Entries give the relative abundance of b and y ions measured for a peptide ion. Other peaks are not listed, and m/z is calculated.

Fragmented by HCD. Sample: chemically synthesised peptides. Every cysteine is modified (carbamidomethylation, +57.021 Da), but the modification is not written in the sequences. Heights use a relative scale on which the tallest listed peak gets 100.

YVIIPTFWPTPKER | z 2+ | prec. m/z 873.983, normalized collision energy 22
175.12 <2.0> (y1+)
263.14 <23.0> (b2+)
376.22 <76.0> (b3+)
489.31 <31.0> (b4+)
529.31 <4.0> (y4+)
586.36 <1.0> (b5+)
629.83 <54.0> (y10++)
686.37 <19.0> (y11++)
727.41 <17.0> (y6+)
742.92 <15.0> (y12++)
792.45 <2.0> (y13++)
834.48 <4.0> (b7+)
913.49 <14.0> (y7+)
1020.56 <4.0> (b8+)
1060.56 <3.0> (y8+)
1161.61 <3.0> (y9+)
1258.66 <100.0> (y10+)
1371.74 <4.0> (y11+)
1484.83 <2.0> (y12+)

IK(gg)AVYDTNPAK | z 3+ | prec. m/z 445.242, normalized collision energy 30
147.11 <29.0> (y1+)
158.10 <2.0> (y3++)
214.14 <1.0> (b3++)
218.15 <13.0> (y2+)
265.65 <2.0> (y5++)
315.20 <100.0> (y3+)
345.20 <1.0> (b5++)
356.23 <15.0> (b2+)
402.72 <1.0> (b6++)
404.70 <2.0> (y7++)
427.27 <24.0> (b3+)
429.25 <25.0> (y4+)
453.24 <2.0> (b7++)
526.33 <56.0> (b4+)
530.29 <44.0> (y5+)
645.32 <57.0> (y6+)
689.40 <10.0> (b5+)
804.43 <7.0> (b6+)
808.38 <20.0> (y7+)
905.47 <2.0> (b7+)
907.45 <1.0> (y8+)
978.49 <1.0> (y9+)

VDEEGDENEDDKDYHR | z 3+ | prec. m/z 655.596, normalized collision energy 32
175.12 <30.0> (y1+)
215.10 <62.0> (b2+)
312.18 <20.0> (y2+)
344.15 <17.0> (b3+)
474.71 <7.0> (y7++)
475.24 <35.0> (y3+)
539.23 <6.0> (y8++)
590.27 <19.0> (y4+)
596.25 <21.0> (y9++)
660.78 <29.0> (y10++)
718.36 <13.0> (y5+)
746.80 <100.0> (y12++)
811.32 <33.0> (y13++)
833.39 <16.0> (y6+)
875.84 <39.0> (y14++)
933.36 <79.0> (y15++)
948.42 <20.0> (y7+)
1077.46 <11.0> (y8+)
1191.50 <19.0> (y9+)
1320.55 <8.0> (y10+)
1492.59 <8.0> (y12+)

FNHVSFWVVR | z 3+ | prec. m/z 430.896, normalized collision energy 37
175.12 <74.7> (y1+)
262.12 <2.4> (b2+)
274.19 <53.0> (y2+)
293.14 <2.4> (b5++)
373.26 <100.0> (y3+)
399.18 <50.6> (b3+)
498.25 <9.6> (b4+)
559.34 <45.8> (y4+)
585.28 <9.6> (b5+)
706.40 <7.2> (y5+)
732.35 <2.4> (b6+)
793.44 <6.0> (y6+)
892.50 <4.8> (y7+)

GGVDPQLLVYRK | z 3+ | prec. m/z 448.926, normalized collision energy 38
115.05 <18.0> (b2+)
147.11 <13.0> (y1+)
214.12 <15.0> (b3+)
283.18 <2.0> (y4++)
303.21 <8.0> (y2+)
329.15 <10.0> (b4+)
339.72 <2.0> (y5++)
460.29 <2.0> (y7++)
466.28 <41.0> (y3+)
508.82 <24.0> (y8++)
554.26 <5.0> (b6+)
565.35 <69.0> (y4+)
667.34 <3.0> (b7+)
678.43 <97.0> (y5+)
791.51 <100.0> (y6+)
919.57 <42.0> (y7+)
1016.63 <7.0> (y8+)